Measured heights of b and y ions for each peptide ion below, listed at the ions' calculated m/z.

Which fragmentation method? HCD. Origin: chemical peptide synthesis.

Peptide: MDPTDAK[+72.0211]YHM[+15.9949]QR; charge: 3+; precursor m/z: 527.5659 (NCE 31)
175.119	22	y1
247.075	57	b2
303.178	16	y2
375.671	2	y5²⁺
445.175	7	b4
450.213	16	y3
475.729	5	y6²⁺
511.248	34	y7²⁺
568.761	42	y8²⁺
587.272	61	y4
619.285	67	y9²⁺
667.812	100	y10²⁺
725.325	16	y11²⁺
750.335	32	y5
831.355	1	b7
950.451	77	y6
1021.488	8	y7
1136.515	4	y8

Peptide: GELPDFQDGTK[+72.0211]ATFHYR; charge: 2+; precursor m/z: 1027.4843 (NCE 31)
175.119	45	y1
187.071	53	b2
300.155	13	b3
338.182	15	y2
397.208	11	b4
475.241	29	y3
622.310	38	y4
659.304	7	b6
666.309	5	b12²⁺
723.357	34	y5
771.870	32	y12²⁺
790.367	2	b14²⁺
794.394	23	y6
829.384	10	y13²⁺
877.910	100	y14²⁺
902.389	4	b8
934.452	15	y15²⁺
940.429	5	b16²⁺
994.510	14	y7
1152.580	31	y9
1267.607	34	y10
1395.665	6	y11
1542.734	5	y12
1754.813	9	y14

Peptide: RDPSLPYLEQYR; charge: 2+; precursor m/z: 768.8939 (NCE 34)
175.119	67	y1
272.135	95	b2
338.182	7	y2
466.241	25	y3
569.304	25	b5
829.420	14	b7
942.504	12	b8
968.484	46	y7
1071.547	16	b9
1081.568	11	y8
1265.652	100	y10
1362.669	8	b11
1380.679	11	y11

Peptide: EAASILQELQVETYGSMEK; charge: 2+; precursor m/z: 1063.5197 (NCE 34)
147.113	22	y1
201.087	35	b2
272.124	34	b3
276.155	29	y2
359.156	40	b4
407.196	28	y3
472.240	23	b5
494.228	43	y4
551.249	89	y5
585.324	14	b6
713.383	8	b7
714.313	71	y6
815.360	95	y7
842.425	6	b8
944.403	100	y8
1043.471	73	y9
1171.530	56	y10
1284.614	72	y11
1413.657	57	y12
1541.715	43	y13
1654.799	44	y14

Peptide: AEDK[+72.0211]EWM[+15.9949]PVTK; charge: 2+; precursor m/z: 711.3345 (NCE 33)
147.113	24	y1
201.087	24	b2
248.160	32	y2
316.114	7	b3
347.229	6	y3
444.282	100	y4
516.230	6	b4
538.224	4	b8²⁺
591.317	19	y5
645.273	6	b5
777.396	33	y6
831.352	4	b6
906.439	33	y7
1106.555	5	y8
1221.582	9	y9

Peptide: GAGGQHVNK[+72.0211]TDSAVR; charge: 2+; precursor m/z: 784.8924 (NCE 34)
129.066	4	b2
175.119	100	y1
186.087	5	b3
243.109	11	b4
274.187	37	y2
371.167	7	b5
607.295	10	b7
1198.617	3	y10
1224.560	13	b12

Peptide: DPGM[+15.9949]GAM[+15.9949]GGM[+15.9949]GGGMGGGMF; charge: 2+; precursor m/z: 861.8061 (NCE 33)
166.086	39	y1
213.087	10	b2
270.108	22	b3
297.127	39	y2
354.148	4	y3
411.170	3	y4
417.144	21	b4
468.191	7	y5
474.165	12	b5
545.202	29	b6
599.232	5	y6
656.253	4	y7
692.238	32	b7
749.259	13	b8
770.296	4	y9
806.281	29	b9
953.316	22	b10
1010.338	13	b11
1067.359	12	b12
1124.380	100	b13
1255.421	6	b14
1306.468	3	y15
1426.485	7	b17